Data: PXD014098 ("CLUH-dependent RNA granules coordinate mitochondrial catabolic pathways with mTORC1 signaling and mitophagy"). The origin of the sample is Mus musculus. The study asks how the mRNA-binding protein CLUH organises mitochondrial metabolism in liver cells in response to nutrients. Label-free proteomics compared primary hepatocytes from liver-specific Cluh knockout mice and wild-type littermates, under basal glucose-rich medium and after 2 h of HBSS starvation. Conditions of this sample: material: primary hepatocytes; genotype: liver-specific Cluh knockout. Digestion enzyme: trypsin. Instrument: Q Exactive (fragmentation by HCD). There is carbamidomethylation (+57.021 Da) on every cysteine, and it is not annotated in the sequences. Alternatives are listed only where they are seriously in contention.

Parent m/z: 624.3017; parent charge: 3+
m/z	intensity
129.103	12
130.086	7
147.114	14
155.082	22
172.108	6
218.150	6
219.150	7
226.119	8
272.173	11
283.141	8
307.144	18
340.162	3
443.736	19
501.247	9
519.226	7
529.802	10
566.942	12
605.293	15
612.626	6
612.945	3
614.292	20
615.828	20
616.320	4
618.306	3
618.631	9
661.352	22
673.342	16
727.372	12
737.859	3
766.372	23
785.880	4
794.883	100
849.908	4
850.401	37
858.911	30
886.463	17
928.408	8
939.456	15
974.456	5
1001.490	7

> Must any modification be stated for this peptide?
No, none to report.

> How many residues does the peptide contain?
Its length is 19 residues.

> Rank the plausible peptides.
GPQGGEDGDRLQPSSTAAK
Est. probability: 99%

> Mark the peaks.
794.883: y16++; 850.401: y17-NH3++; 858.911: y17++; 766.372: y15++; 661.352: y7; 155.082: b2; 615.828: y12++; 673.342: y13++; 605.293: y18+++; 147.114: y1; 129.103: y1-H2O; 529.802: y10++; 618.631: precursor-NH3+++; 283.141: b3; 226.119: int PQ; 130.086: y1-NH3; 218.150: y2; 849.908: y17-H2O++; 785.880: y16-H2O++; 737.859: y14++; 340.162: b4